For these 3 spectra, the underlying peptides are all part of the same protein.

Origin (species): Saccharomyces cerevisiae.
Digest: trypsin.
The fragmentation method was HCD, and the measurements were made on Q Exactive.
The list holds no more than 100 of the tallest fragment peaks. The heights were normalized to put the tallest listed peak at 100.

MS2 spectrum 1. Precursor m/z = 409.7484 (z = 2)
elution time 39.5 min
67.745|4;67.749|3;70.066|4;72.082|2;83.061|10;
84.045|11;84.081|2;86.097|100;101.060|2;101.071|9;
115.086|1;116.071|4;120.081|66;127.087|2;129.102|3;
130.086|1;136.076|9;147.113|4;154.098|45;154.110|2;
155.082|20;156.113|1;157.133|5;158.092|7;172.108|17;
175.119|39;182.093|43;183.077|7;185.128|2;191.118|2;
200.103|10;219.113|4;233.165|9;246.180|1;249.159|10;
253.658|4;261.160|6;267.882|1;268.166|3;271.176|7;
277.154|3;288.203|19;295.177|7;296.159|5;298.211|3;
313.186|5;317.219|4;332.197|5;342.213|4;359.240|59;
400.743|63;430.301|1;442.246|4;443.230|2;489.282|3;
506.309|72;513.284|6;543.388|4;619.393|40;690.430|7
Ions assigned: {"imm L/I": 86.097, "y4": 506.309, "imm F": 120.081, "parent-H2O++": 400.743, "y3": 359.240, "b2-H2O": 182.093, "y5": 619.393, "y1": 175.119, "y2": 288.203, "a2": 172.108, "imm Q-NH3": 84.045, "b2": 200.103, "a1": 101.071, "int. LF-CO": 233.165, "b3-H2O": 295.177, "b2-NH3": 183.077, "y2-NH3": 271.176, "y1-NH3": 158.092, "y6": 690.430, "int. LF": 261.160, "b5-H2O": 513.284, "int. AL-CO": 157.133, "int. ALF": 332.197, "b3-NH3": 296.159, "b3": 313.186, "y3-NH3": 342.213, "b4-H2O": 442.246, "y4++": 253.658, "int. FA": 219.113, "y4-NH3": 489.282, "int. AL": 185.128, "b4-NH3": 443.230, "int. FA-CO": 191.118}
Best hit: QALFALR - confident

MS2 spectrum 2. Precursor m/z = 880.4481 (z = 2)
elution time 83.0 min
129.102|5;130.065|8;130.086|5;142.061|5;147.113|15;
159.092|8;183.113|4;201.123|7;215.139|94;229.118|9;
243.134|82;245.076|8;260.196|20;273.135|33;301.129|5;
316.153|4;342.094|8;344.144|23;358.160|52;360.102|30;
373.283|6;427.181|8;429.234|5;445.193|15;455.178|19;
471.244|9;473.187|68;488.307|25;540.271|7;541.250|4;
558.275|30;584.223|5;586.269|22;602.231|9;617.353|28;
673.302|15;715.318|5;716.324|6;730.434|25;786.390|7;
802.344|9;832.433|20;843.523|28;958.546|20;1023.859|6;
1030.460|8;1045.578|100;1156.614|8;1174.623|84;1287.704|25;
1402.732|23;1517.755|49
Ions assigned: {"y9": 1045.578, "a2": 215.139, "y10": 1174.623, "b2": 243.134, "b4": 473.187, "b3": 358.160, "y13": 1517.755, "int. EDD": 360.102, "a5": 558.275, "y7": 843.523, "y5": 617.353, "y11": 1287.704, "y6": 730.434, "y4": 488.307, "int. DDL": 344.144, "y12": 1402.732, "b5": 586.269, "y8": 958.546, "y2": 260.196, "b4-H2O": 455.178, "a4": 445.193, "y1": 147.113, "b7": 802.344, "int. DL": 229.118, "int. DLLE": 471.244, "int. EDD-H2O": 342.094, "b9": 1030.460, "y10-H2O": 1156.614, "int. ED": 245.076, "int. DL-CO": 201.123, "y3": 373.283, "y1-H2O": 129.102, "y1-NH3": 130.086, "int. SDLL": 429.234, "b6": 715.318}
Best hit: LEDDLESDLLEDIIK - confident

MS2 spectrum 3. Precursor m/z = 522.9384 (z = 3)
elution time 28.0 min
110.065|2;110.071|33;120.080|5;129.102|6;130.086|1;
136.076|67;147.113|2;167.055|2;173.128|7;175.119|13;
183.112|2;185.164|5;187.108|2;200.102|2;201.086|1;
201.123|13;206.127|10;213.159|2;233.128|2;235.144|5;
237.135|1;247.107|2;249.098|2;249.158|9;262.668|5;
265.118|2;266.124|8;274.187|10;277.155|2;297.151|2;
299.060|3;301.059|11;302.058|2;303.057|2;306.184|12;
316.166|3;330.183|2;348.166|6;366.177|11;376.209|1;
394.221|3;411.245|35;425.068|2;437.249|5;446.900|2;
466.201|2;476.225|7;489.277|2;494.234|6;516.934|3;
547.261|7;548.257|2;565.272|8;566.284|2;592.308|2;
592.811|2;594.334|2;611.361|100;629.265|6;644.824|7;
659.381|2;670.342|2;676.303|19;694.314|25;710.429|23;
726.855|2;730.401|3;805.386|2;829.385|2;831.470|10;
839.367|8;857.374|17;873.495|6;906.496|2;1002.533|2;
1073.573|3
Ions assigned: {"y5": 611.361, "imm Y": 136.076, "y3": 411.245, "imm H": 110.071, "b6": 694.314, "y6": 710.429, "b6-H2O": 676.303, "b7": 857.374, "a2": 201.123, "y1": 175.119, "y5++": 306.184, "b3": 366.177, "y2": 274.187, "y3++": 206.127, "b5": 565.272, "b7-H2O": 839.367, "int. HQ": 266.124, "b5-H2O": 547.261, "b4-H2O": 476.225, "b4": 494.234, "y7": 873.495, "b3-H2O": 348.166, "y7++": 437.249, "y4++": 262.668, "y3-NH3": 394.221, "parent-H2O+++": 516.934, "y9": 1073.573, "int. HQAE": 466.201, "y10-NH3++": 592.811, "y10-H2O++": 592.308, "y8": 1002.533, "y11+++": 446.900, "int. QA": 200.102, "y5-NH3": 594.334, "int. VS": 187.108, "a7": 829.385, "int. VH": 237.135, "int. AE": 201.086}
Best hit: EVHQAEYVSLHVR - confident

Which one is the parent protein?
N-terminal acetyltransferase A complex catalytic subunit ARD1 (ARD1, P07347).

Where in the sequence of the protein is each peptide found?
QALFALR (136-142), EVHQAEYVSLHVR (143-155), LEDDLESDLLEDIIK (216-230).

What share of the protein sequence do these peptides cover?
35 of the 238 residues, or 15%.